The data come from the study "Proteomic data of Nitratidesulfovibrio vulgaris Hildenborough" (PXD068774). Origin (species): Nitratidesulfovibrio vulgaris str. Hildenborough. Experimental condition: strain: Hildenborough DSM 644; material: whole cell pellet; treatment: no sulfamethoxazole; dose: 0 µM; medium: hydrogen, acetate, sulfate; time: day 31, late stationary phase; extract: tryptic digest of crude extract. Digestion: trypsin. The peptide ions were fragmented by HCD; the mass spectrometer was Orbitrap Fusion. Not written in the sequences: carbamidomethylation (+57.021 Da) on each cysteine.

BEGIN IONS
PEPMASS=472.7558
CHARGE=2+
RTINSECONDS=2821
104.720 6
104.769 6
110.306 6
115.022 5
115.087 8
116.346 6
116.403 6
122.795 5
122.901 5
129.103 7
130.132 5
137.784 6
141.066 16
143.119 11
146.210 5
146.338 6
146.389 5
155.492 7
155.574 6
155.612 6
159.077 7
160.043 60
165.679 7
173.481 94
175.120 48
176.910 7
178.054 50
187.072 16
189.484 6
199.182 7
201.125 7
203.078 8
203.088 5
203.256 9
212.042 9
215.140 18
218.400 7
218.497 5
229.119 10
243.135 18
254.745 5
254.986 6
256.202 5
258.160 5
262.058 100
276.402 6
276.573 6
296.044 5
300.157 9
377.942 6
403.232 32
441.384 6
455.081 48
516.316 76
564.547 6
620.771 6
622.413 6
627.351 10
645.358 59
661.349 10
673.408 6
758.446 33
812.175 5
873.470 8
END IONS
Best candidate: ADLELLDR
Assignment confidence: near certain, 99%
Modifications: none
Error: -0.4 ppm
Cleavages seen: 6 of 7
Precursor neutral mass: 943.497 Da
Residues the ladder does not order: L6-D7
Annotation: {"y4": 516.316, "y5": 645.358, "y1": 175.120, "y6": 758.446, "y3": 403.232, "b2": 187.072, "y5-H2O": 627.351, "b3": 300.157, "y7": 873.470, "a2": 159.077}